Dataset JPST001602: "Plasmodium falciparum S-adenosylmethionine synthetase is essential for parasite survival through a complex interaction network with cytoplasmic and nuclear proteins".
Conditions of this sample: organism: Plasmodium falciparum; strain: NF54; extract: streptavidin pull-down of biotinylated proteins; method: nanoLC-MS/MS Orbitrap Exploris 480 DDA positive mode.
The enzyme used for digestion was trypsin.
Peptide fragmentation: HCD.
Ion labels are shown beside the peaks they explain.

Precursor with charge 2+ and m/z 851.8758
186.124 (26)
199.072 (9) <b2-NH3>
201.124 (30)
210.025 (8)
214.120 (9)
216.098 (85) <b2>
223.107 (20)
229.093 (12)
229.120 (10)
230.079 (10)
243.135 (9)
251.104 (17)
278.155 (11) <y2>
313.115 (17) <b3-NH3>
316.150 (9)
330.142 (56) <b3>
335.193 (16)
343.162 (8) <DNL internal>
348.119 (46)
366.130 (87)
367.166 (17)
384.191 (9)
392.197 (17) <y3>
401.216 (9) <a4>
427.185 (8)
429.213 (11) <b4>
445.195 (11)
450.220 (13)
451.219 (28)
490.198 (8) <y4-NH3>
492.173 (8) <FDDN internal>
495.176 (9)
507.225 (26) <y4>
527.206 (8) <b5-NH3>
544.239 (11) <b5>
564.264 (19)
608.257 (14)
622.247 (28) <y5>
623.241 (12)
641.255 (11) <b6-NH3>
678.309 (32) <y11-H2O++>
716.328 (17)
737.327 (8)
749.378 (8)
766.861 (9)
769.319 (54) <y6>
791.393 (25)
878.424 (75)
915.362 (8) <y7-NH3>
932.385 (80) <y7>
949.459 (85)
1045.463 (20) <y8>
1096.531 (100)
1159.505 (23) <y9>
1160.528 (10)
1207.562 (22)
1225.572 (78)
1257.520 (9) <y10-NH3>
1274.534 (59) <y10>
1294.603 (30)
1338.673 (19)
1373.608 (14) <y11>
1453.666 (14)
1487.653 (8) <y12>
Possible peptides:
  TNNVDNLYFDDNMK - 0.99
Modified residues: none
Molecular formula: C72H107N19O27S
Monoisotopic mass: 1701.7305 Da
Intensity explained: 40%
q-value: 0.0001
Likely also present: YSDIEFASLNNDSTK/2 at m/z 852.40, with 251.104 (b2); 335.193 (y3); 366.130 (b3); 450.220 (y4); 564.264 (y5); 608.257 (b5); 791.393 (y7); 878.424 (y8); 949.459 (y9); 1096.531 (y10); 1225.572 (y11)